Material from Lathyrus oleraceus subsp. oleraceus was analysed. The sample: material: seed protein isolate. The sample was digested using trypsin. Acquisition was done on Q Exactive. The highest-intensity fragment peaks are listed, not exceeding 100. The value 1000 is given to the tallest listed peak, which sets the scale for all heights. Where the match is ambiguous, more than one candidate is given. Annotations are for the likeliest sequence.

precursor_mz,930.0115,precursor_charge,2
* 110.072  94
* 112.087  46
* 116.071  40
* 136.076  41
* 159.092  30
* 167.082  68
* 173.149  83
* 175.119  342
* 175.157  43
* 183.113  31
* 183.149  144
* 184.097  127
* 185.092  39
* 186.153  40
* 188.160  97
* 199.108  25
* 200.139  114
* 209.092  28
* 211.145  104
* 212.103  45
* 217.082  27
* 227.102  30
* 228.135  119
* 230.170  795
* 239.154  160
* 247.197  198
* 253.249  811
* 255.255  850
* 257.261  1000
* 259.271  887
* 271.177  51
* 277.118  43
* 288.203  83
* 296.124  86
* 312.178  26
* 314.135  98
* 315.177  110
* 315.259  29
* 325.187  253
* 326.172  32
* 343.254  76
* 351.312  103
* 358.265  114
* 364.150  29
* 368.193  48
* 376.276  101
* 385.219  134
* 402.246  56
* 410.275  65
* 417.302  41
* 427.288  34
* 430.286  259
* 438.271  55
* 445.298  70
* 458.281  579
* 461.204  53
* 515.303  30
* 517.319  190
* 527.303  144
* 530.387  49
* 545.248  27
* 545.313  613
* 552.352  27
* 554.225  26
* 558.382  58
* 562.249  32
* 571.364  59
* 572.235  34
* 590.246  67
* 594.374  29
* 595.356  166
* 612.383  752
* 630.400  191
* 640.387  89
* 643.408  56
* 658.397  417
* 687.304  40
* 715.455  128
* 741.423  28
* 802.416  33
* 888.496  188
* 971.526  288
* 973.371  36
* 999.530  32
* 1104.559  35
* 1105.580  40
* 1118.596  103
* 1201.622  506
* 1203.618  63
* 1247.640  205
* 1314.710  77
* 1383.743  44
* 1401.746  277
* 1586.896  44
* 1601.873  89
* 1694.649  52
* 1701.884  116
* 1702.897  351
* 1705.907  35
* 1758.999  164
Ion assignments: 175.119: y1; 288.203: y2; 402.246: y3; 612.383: y5; 741.423: y6; 888.496: y7; 1104.559: y9; 1201.622: y10; 1314.710: y11; 1401.746: y12; 458.281: b1; 545.313: b2; 658.397: b3; 971.526: b6; 1118.596: b7; 1247.640: b8; 271.177: y2-NH3; 385.219: y3-NH3; 595.356: y5-NH3; 999.530: y8-H2O; 527.303: b2-H2O; 640.387: b3-H2O; 430.286: a1; 517.319: a2; 630.400: a3; 296.124: PSE-H2O internal; 314.135: PSE internal; 325.187: PIN internal; 364.150: SEF internal; 438.271: PINL internal; 461.204: PSEF internal; 590.246: PSEFE internal; 687.304: PSEFEP internal; 112.087: R-NH3 immonium; 230.170: whole tag
ID: [+229.1629]-K[+100.0160]SLPSEFEPINLR
Estimated confidence: probable
Modified residues: a TMT 6/10/11-plex tag on the N-terminus and succinylation on K1; Chemical formula: C81[13C]4H136N19[15N]O26; Precursor mass error: +2.4 ppm; Intensity explained: 48%; Cleavages seen: 10 of 12; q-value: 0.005; Observed mass: 1858.008 Da; Stretches of unproven order: S5-E6, P9-I10